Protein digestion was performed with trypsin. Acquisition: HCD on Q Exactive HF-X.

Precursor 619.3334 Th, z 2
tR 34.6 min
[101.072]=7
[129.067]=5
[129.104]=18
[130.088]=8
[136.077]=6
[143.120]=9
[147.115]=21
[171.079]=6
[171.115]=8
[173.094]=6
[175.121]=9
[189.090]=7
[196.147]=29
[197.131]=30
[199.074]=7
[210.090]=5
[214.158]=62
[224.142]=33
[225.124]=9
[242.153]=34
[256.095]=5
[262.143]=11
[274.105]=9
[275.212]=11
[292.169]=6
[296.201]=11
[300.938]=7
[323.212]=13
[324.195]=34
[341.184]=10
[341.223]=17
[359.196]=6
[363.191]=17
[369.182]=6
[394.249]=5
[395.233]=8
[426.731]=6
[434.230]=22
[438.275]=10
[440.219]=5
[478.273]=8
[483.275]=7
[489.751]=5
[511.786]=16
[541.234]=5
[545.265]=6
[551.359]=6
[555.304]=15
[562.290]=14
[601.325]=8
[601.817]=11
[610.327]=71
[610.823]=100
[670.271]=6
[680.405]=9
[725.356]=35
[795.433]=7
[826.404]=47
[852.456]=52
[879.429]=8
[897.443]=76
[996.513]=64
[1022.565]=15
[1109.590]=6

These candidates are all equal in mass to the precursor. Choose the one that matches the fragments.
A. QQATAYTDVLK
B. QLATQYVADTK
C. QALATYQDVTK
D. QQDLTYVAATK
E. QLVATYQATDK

Answer: E, QLVATYQATDK. Match counts for b and y ions: 3 for A, 7 for B, 3 for C, 3 for D and 13 for E.

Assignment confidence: confident
Ion assignments:
- 147.115: y1
- 262.143: y2
- 363.191: y3
- 434.230: y4
- 562.290: y5
- 725.356: y6
- 826.404: y7
- 897.443: y8
- 996.513: y9
- 1109.590: y10
- 555.304: y10(2+)
- 242.153: b2
- 341.223: b3
- 129.104: y1-18
- 130.088: y1-17
- 545.265: y5-17
- 879.429: y8-18
- 440.219: y8-18(2+)
- 489.751: y9-18(2+)
- 224.142: b2-18
- 225.124: b2-17
- 323.212: b3-18
- 324.195: b3-17
- 394.249: b4-18
- 395.233: b4-17
- 101.072: a1
- 214.158: a2
- 610.327: p-18(2+)
- 610.823: p-17(2+)
- 143.120: internal VA-28
- 171.115: internal VA
- 173.094: internal AT
- 136.077: imm Y
Looks chimeric with: ESGLGDEIYKK (2+, m/z 619.83): b3 274.105, y2 275.212, y3 438.275, y4 551.359, y5 680.405, y6 795.433, y7 852.456, y9 1022.565